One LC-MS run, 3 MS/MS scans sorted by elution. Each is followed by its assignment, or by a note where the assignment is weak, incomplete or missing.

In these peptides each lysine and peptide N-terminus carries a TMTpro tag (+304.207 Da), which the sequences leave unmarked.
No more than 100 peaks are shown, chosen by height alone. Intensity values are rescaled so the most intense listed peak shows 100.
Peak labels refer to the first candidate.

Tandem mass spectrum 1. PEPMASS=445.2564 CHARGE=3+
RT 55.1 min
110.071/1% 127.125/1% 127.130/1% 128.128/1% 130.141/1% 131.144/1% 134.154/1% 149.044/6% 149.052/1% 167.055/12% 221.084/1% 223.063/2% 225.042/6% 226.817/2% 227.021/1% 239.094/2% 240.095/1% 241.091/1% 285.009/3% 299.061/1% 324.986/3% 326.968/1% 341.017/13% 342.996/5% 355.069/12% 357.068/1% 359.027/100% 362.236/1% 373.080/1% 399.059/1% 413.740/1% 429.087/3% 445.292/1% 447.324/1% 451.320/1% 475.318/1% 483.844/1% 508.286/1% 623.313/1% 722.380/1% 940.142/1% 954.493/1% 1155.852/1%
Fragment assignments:
* 508.286 = y4
* 623.313 = y5
* 722.380 = y6
* 362.236 = b1
* 475.318 = b2
* 413.740 = b5^2
* 447.324 = a2
* 110.071 = imm(H)
* 127.125 = tag reporter
* 127.130 = tag reporter
* 128.128 = tag reporter
* 130.141 = tag reporter
* 131.144 = tag reporter
* 134.154 = tag reporter
Top hit: GIHVDIGYR
Probability: 60%

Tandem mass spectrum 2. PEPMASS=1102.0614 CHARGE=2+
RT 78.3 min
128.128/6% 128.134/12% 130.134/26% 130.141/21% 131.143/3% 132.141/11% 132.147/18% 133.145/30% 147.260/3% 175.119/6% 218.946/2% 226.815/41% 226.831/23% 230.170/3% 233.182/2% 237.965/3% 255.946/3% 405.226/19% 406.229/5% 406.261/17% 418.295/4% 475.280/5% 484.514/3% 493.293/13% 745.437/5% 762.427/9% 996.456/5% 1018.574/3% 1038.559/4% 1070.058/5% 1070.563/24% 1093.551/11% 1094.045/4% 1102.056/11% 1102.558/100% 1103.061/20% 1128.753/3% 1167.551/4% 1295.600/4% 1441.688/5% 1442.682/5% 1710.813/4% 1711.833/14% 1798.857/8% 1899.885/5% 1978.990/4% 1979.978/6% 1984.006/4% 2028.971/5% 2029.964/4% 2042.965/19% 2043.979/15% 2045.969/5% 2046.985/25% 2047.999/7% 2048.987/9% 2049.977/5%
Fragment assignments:
* 175.119 = y1
* 405.226 = y3
* 996.456 = y9
* 1441.688 = y13
* 1710.813 = y16
* 406.261 = b1
* 493.293 = b2
* 762.427 = b5
* 475.280 = b2-H2O
* 1093.551 = p-NH3^2
* 1102.056 = p^2
* 128.128 = tag reporter
* 128.134 = tag reporter
* 130.134 = tag reporter
* 130.141 = tag reporter
* 131.143 = tag reporter
* 132.141 = tag reporter
* 132.147 = tag reporter
* 133.145 = tag reporter
* 406.229 = y3 13C
* 1094.045 = p-NH3^2 13C
* 1442.682 = y13 13C
Top hit: TSPTAFQGLGANSFDMVR
Probability: 90%

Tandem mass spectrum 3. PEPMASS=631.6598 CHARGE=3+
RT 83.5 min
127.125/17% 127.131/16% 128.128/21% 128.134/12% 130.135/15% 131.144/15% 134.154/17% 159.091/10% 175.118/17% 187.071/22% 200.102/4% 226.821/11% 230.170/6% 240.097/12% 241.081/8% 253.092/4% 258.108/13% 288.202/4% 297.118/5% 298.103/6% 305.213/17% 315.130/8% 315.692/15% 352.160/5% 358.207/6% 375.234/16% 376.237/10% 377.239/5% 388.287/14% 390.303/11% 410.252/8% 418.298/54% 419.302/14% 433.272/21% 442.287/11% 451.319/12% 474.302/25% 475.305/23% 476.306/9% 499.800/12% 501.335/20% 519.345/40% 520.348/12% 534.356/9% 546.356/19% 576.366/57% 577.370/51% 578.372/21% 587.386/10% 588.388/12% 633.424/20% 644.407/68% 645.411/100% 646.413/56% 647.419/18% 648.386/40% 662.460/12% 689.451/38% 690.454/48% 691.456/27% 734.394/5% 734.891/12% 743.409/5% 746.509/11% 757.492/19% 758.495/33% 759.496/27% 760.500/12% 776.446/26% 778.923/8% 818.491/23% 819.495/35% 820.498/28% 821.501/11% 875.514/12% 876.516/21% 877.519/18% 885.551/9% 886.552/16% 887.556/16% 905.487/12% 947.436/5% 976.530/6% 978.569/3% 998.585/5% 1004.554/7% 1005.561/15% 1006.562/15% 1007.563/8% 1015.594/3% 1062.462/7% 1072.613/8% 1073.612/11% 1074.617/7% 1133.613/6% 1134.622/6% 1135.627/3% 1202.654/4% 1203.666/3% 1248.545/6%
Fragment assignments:
* 175.118 = y1
* 947.436 = y7
* 1062.462 = y8
* 1248.545 = y9
* 433.272 = b1
* 546.356 = b2
* 159.091 = imm(W)
* 305.213 = intact tag
* 127.125 = tag reporter
* 127.131 = tag reporter
* 128.128 = tag reporter
* 128.134 = tag reporter
* 130.135 = tag reporter
* 131.144 = tag reporter
* 134.154 = tag reporter
Top hit: QIVWDEFIDMHR
Probability: 90%
Likely interfering peptide: LTGLEGEQLGIVSLR (3+), giving y2 288.202, y3 375.234, y4 474.302, b2 519.345, b3 576.366, y5 587.386, y6 644.407, b4 689.451, y7 757.492, b5 818.491, b6 875.514, y8 885.551, b7 1004.554

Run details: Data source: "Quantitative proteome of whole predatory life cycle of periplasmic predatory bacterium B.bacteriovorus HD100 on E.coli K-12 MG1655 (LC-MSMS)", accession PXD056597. The origin of the sample is Bdellovibrio bacteriovorus HD100. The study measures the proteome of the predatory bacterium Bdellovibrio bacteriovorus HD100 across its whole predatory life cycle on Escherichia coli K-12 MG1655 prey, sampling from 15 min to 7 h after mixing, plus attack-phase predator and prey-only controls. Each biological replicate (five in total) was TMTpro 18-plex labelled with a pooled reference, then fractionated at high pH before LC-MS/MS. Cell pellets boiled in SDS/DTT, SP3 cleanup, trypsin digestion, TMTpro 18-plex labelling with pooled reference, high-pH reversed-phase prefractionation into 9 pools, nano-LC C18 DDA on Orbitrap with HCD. Sample conditions: strain: HD100 and K-12 MG1655; material: cell pellet; genotype: wild type; medium: Ca/HEPES buffer. The enzyme used for digestion was trypsin. Recorded on Orbitrap Fusion Lumos.